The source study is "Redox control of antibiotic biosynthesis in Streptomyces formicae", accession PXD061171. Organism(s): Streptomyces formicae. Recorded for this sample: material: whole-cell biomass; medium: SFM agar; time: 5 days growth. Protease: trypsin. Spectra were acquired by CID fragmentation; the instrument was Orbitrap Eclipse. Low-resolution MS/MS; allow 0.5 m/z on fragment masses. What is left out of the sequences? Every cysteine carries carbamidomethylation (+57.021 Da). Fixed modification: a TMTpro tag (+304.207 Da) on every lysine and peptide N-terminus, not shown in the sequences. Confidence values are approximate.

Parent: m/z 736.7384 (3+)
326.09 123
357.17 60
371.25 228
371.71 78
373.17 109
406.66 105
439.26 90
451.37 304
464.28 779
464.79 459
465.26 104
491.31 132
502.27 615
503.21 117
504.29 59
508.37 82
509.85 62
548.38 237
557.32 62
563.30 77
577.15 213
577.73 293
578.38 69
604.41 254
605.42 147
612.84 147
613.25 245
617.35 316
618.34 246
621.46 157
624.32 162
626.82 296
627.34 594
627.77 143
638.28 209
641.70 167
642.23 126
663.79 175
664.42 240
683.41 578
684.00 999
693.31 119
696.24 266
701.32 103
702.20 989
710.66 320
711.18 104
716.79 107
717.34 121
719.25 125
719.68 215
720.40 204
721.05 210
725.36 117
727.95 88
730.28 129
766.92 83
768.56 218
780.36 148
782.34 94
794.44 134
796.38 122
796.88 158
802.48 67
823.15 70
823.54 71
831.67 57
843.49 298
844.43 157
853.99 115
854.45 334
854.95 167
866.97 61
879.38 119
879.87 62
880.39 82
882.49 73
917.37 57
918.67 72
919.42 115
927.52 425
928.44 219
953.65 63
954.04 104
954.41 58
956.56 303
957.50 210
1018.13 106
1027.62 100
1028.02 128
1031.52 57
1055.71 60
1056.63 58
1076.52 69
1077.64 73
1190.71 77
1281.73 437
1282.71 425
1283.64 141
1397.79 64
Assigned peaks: 373.17 -> y3 +PTR, 502.27 -> y4 +E, 617.35 -> y5 +D, 730.28 -> y6 +L, 843.49 -> y7 +I, 956.56 -> y8 +L, 1055.71 -> y9 +V, 1281.73 -> y11 +PE, 641.70 -> y11^2, 491.31 -> b1 +W, 604.41 -> b2 +I, 371.25 -> b3^2 +H, 927.52 -> b5 +AD, 464.28 -> b5^2, 626.82 -> b8^2 +PEV, 683.41 -> b9^2 +L, 854.45 -> b12^2 +ILD, 918.67 -> b13^2 +E, 503.21 -> y4 M+1, 844.43 -> y7 M+1, 928.44 -> b5 M+1, 957.50 -> y8 M+1, 1282.71 -> y11 M+1
Suggested sequence: WIHADPEVLILDEPTR, near certain
PTMs: only the fixed ones
Chemical formula: C95[13C]7H159N23[15N]2O29
Monoisotopic mass: 2207.1911 Da
Precursor mass error: +1.0 ppm
Bonds covered: 11 of 15
Source protein: L-arabinose transport ATP-binding protein AraG (KY5_6803c, A0A291QJC8)
Protein positions: 431-446
Species: Streptomyces formicae
Observed mass: 2207.193 Da